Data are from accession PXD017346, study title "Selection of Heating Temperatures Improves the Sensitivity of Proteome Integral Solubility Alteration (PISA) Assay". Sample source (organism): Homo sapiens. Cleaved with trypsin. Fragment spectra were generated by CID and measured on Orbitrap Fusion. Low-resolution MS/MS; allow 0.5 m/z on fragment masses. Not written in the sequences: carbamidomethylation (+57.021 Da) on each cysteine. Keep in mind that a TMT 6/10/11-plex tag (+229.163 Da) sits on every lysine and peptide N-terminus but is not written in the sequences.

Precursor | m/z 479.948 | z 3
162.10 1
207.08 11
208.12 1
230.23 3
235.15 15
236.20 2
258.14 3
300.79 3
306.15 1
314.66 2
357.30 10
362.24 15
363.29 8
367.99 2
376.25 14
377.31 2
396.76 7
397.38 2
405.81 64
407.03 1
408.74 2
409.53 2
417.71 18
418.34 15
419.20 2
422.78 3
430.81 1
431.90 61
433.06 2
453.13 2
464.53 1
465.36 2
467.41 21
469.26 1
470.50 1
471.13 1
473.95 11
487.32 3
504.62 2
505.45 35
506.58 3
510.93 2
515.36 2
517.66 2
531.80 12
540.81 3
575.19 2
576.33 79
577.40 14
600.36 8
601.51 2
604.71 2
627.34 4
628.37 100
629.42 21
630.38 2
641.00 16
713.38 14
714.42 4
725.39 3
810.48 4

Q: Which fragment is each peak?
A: [(314.66, "b4(2+)"), (357.30, "y4(2+)"), (376.25, "y1"), (377.31, "y1 iso1"), (396.76, "y5-H2O(2+)"), (405.81, "y5(2+)"), (418.34, "b2"), (419.20, "b2 iso1"), (422.78, "b6-H2O(2+)"), (431.90, "b6(2+)"), (467.41, "b7(2+)"), (473.95, "precursor-H2O(3+)"), (505.45, "y2"), (506.58, "y2 iso1"), (515.36, "b3"), (531.80, "b8(2+)"), (576.33, "y3"), (577.40, "y3 iso1"), (628.37, "b4"), (629.42, "b4 iso1"), (713.38, "y4"), (714.42, "y4 iso1"), (725.39, "b5"), (810.48, "y5")]

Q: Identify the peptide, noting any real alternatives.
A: GMPLPHAEK, probability 0.99

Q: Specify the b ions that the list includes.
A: b2, b3, b4, b5, b6, b7 and b8.